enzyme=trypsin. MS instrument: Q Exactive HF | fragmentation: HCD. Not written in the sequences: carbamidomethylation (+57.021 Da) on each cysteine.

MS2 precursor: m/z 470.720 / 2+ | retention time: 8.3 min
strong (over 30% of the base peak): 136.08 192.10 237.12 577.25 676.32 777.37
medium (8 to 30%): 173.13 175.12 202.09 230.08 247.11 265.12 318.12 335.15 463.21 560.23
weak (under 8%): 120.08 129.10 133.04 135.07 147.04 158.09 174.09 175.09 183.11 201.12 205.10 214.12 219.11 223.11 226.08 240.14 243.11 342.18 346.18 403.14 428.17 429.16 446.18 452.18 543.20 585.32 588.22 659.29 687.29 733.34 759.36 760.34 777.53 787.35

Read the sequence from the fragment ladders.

For precursor m/z 470.720 and charge 2+: neutral mass 939.425 Da.

From the C-terminus, the y series, with water plus one proton (19.018) as its origin:
y1 175.12: +156.10 = R
y2 335.15: +160.03 = C(+57.02)
y3 463.21: +128.06 = Q
y4 577.25: +114.04 = N
y5 676.32: +99.07 = V
y6 777.37: +101.05 = T
Difference between MH+ and the last y ion: 163.06 = Y

Peptide match YTVNQCR; calc. mass 939.423 Da.

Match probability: 0.99
Fragment matches: 133.04 = imm. C(cam), 136.08 = imm. Y, 158.09 = y1-NH3+, 173.13 = internal TV-CO, 175.12 = y1+, 183.11 = internal TV-H2O, 201.12 = internal TV, 214.12 = internal VN, 237.12 = a2+, 243.11 = internal NQ, 247.11 = b2-H2O+, 265.12 = b2+, 318.12 = y2-NH3+, 335.15 = y2+, 342.18 = internal VNQ, 346.18 = b3-H2O+, 403.14 = internal NQC, 446.18 = y3-NH3+, 463.21 = y3+, 560.23 = y4-NH3+, 577.25 = y4+, 659.29 = y5-NH3+, 676.32 = y5+, 759.36 = y6-H2O+, 760.34 = y6-NH3+, 777.37 = y6+